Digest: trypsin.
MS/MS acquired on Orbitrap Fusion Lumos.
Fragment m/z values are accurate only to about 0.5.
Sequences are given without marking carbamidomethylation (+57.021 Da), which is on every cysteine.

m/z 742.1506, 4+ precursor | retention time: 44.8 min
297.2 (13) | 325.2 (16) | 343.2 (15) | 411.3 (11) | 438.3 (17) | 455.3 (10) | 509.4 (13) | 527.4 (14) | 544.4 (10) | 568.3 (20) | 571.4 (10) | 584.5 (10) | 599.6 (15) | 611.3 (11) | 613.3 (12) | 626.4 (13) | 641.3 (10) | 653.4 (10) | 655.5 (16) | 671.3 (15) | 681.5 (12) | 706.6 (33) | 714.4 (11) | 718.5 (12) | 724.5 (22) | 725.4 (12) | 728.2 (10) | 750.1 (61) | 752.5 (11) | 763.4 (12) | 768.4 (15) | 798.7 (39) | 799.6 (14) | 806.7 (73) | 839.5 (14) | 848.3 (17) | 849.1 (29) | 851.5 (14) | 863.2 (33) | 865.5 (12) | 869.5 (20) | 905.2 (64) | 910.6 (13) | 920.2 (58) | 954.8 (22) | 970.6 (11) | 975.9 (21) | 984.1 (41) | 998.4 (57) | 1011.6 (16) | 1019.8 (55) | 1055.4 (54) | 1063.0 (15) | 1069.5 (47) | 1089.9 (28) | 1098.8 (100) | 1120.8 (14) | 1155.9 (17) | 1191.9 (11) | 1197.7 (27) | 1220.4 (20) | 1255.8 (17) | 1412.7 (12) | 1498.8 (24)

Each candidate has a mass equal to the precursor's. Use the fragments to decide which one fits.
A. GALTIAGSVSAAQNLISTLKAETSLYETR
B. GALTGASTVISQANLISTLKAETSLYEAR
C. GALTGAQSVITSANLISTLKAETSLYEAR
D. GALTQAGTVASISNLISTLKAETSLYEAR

Candidate A.

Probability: 99%
Identified fragments:
| m/z | ion |
|---|---|
| 1098.8 | y20(2+) |
| 806.7 | y14(2+) |
| 750.1 | y13(2+) |
| 920.2 | y16(2+) |
| 998.4 | y8 |
| 1019.8 | y18(2+) |
| 1055.4 | y19(2+) |
| 1069.5 | y9 |
| 984.1 | y17(2+) |
| 706.6 | y12(2+) |
| 863.2 | y15(2+) |
| 1197.7 | y10 |
| 1498.8 | y13 |
| 568.3 | y4 |
| 869.5 | y7 |
| 1220.4 | y23(2+) |
| 438.3 | b5-18 |
| 1255.8 | y24(2+) |
| 325.2 | b4-18 |
| 768.4 | y6 |
| 343.2 | b4 |
| 599.6 | y10(2+) |
| 671.3 | b8 |
| 527.4 | b6 |
| 851.5 | y7-18 |
| 839.5 | b10-18 |
| 509.4 | b6-18 |
| 910.6 | b11-18 |
| 681.5 | y5 |
| 752.5 | b9-18 |
| 1191.9 | y22(2+) |
| 653.4 | b8-18 |